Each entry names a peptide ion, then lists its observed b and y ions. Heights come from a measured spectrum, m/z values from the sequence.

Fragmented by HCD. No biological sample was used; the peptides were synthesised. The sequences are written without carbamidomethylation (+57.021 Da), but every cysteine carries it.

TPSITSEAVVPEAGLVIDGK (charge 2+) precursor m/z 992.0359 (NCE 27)
(147.113 | 10) = y1
(199.108 | 50) = b2
(204.134 | 70) = y2
(286.140 | 70) = b3
(319.161 | 80) = y3
(399.224 | 120) = b4
(432.245 | 110) = y4
(500.271 | 90) = b5
(531.314 | 60) = y5
(587.304 | 50) = b6
(701.419 | 40) = y7
(716.346 | 110) = b7
(772.456 | 40) = y8
(787.383 | 180) = b8
(886.452 | 260) = b9
(901.499 | 20) = y9
(941.512 | 30) = y19²⁺
(985.520 | 310) = b10
(998.552 | 999) = y10
(1097.620 | 380) = y11
(1196.688 | 190) = y12
(1267.726 | 170) = y13
(1396.768 | 70) = y14
(1483.800 | 110) = y15
(1584.848 | 150) = y16
(1697.932 | 10) = y17
(1784.964 | 10) = y18

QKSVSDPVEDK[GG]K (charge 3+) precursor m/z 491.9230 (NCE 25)
(147.113 | 10) = y1
(195.129 | 30) = y2²⁺
(317.164 | 20) = y4²⁺
(323.164 | 70) = b6²⁺
(371.690 | 300) = b7²⁺
(389.251 | 160) = y2
(415.224 | 729) = y6²⁺
(421.224 | 90) = b8²⁺
(443.261 | 10) = b4
(472.738 | 50) = y7²⁺
(485.746 | 30) = b9²⁺
(504.278 | 200) = y3
(516.254 | 10) = y8²⁺
(530.293 | 20) = b5
(543.259 | 10) = b10²⁺
(609.304 | 110) = y10²⁺
(633.320 | 999) = y4
(645.320 | 270) = b6
(732.389 | 130) = y5
(742.373 | 90) = b7
(829.441 | 100) = y6
(841.441 | 20) = b8

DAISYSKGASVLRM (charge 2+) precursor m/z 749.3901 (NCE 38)
(150.058 | 20) = y1
(187.071 | 430) = b2
(300.155 | 320) = b3
(306.159 | 60) = y2
(387.187 | 190) = b4
(419.243 | 80) = y3
(431.252 | 110) = y8²⁺
(474.768 | 100) = y9²⁺
(518.312 | 60) = y4
(550.251 | 10) = b5
(556.300 | 70) = y10²⁺
(599.816 | 160) = y11²⁺
(605.344 | 160) = y5
(656.358 | 40) = y12²⁺
(676.381 | 140) = y6
(691.877 | 20) = y13²⁺
(733.403 | 999) = y7
(822.399 | 10) = b8
(861.497 | 370) = y8
(893.436 | 10) = b9
(948.530 | 759) = y9
(1111.593 | 360) = y10
(1198.625 | 699) = y11
(1311.709 | 40) = y12

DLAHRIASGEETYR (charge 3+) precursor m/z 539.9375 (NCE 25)
(229.118 | 222) = b2
(353.703 | 55) = b6²⁺
(389.222 | 166) = b7²⁺
(432.738 | 55) = b8²⁺
(525.770 | 55) = b10²⁺
(568.273 | 55) = y4
(591.299 | 166) = y10²⁺
(659.829 | 555) = y11²⁺
(695.347 | 999) = y12²⁺
(754.337 | 55) = y6
(841.369 | 111) = y7

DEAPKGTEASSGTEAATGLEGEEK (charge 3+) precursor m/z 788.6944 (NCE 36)
(147.113 | 420) = y1
(203.103 | 80) = y3²⁺
(245.077 | 999) = b2
(276.155 | 330) = y2
(316.114 | 360) = b3
(405.198 | 60) = y3
(450.209 | 100) = b9²⁺
(462.219 | 639) = y4
(493.725 | 120) = b10²⁺
(541.262 | 50) = b5
(591.262 | 410) = y5
(598.283 | 140) = b6
(616.276 | 100) = b13²⁺
(699.331 | 90) = b7
(704.346 | 180) = y6
(761.368 | 759) = y7
(828.373 | 230) = b8
(862.415 | 639) = y8
(899.411 | 250) = b9
(933.452 | 529) = y9
(1004.490 | 390) = y10
(1133.532 | 120) = y11

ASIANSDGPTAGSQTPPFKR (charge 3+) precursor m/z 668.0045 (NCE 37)
(159.076 | 120) = b2
(175.119 | 240) = y1
(272.160 | 210) = b3
(303.214 | 80) = y2
(322.698 | 70) = y5²⁺
(343.198 | 50) = b4
(373.221 | 20) = y6²⁺
(450.282 | 30) = y3
(480.767 | 20) = y8²⁺
(509.277 | 30) = y9²⁺
(544.796 | 80) = y10²⁺
(547.335 | 170) = y4
(595.320 | 20) = y11²⁺
(643.846 | 170) = y12²⁺
(644.388 | 999) = y5
(672.357 | 300) = y13²⁺
(729.870 | 80) = y14²⁺
(745.436 | 260) = y6
(773.386 | 90) = y15²⁺
(813.374 | 30) = b9
(830.408 | 100) = y16²⁺
(865.926 | 110) = y17²⁺
(873.494 | 140) = y7
(922.469 | 10) = y18²⁺
(960.526 | 180) = y8
(1017.548 | 649) = y9
(1088.585 | 220) = y10
(1189.632 | 80) = y11
(1286.685 | 70) = y12
(1343.707 | 80) = y13
(1458.734 | 20) = y14